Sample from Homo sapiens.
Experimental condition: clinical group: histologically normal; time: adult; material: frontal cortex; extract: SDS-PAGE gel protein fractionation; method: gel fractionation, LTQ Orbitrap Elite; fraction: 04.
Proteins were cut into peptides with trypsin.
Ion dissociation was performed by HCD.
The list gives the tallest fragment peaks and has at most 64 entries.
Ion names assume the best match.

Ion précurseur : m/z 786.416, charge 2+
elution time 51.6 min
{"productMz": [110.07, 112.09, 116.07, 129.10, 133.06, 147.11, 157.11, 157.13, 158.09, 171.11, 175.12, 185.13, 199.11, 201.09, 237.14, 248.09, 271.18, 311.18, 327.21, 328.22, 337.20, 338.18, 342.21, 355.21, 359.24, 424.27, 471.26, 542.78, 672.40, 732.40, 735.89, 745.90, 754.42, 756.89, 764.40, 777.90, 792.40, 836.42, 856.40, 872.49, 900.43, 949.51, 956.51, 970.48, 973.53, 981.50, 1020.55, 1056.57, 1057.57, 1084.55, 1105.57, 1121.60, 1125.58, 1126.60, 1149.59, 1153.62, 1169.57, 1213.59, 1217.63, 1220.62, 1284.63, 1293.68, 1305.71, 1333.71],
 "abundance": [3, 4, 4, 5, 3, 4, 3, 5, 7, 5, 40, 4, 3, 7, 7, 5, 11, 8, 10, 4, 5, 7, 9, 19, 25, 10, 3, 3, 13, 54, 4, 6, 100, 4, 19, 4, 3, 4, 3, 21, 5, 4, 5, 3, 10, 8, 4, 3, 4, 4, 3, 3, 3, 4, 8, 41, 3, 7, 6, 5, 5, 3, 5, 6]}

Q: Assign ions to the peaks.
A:
  175.12 y1
  359.24 y3
  672.40 y6
  872.49 y8
  973.53 y9
  1217.63 y11
  735.89 y13^2
  199.11 b2
  355.21 b3
  900.43 b8
  1084.55 b10
  542.78 b10^2
  1213.59 b11
  1284.63 b12
  157.11 y1-H2O
  158.09 y1-NH3
  271.18 y2-NH3
  342.21 y3-NH3
  471.26 y4-NH3
  956.51 y9-NH3
  1056.57 y10-CH4SO
  1153.62 y11-CH4SO
  337.20 b3-H2O
  338.18 b3-NH3
  836.42 b8-CH4SO
  949.51 b9-CH4SO
  1020.55 b10-CH4SO
  1149.59 b11-CH4SO
  1220.62 b12-CH4SO
  1333.71 b13-CH4SO
  171.11 a2
  327.21 a3
  754.42 p-CH4SO^2
  777.90 p-NH3^2
  112.09 imm. R-NH3
  1057.57 y10-CH4SO isotope

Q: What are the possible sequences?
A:
#1 TPRPM[Oxidation]TAELAEALR | near certain

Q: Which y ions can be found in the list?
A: y1, y3, y6, y8, y9, y11 and y13.

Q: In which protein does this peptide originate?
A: Contactin-associated protein 1 (CNTNAP1, P78357), residues 1227 to 1240.